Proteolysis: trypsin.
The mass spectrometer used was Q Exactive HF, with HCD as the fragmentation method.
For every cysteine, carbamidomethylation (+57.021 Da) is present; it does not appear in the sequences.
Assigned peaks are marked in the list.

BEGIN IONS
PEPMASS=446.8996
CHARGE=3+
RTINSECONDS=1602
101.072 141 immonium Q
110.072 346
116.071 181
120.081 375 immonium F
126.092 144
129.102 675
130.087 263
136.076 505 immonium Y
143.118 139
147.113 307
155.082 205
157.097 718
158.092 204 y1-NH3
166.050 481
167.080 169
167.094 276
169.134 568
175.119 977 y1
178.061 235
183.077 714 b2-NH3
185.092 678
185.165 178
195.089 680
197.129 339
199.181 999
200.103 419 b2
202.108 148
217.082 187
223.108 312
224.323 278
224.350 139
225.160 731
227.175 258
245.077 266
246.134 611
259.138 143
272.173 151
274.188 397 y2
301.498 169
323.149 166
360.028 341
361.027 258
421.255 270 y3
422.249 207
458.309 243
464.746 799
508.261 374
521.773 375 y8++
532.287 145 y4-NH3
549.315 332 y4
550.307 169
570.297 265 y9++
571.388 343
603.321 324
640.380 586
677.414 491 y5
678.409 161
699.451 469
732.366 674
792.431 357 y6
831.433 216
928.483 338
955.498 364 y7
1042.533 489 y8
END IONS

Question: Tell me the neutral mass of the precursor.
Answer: 1337.677 Da, i.e. (m/z − 1.00728) × 3.

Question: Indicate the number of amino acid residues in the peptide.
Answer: A total of 11 residues.

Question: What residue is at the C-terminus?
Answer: R = arginine.

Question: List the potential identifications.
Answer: AQPSYDKQFVR (almost certain, 99%)
Probable second peptide in the scan: ILPSPVEGKENR, 3+, precursor 446.92. Ions: 227.175: b2 | 603.321: y5 | 732.366: y6 | 831.433: y7 | 928.483: y8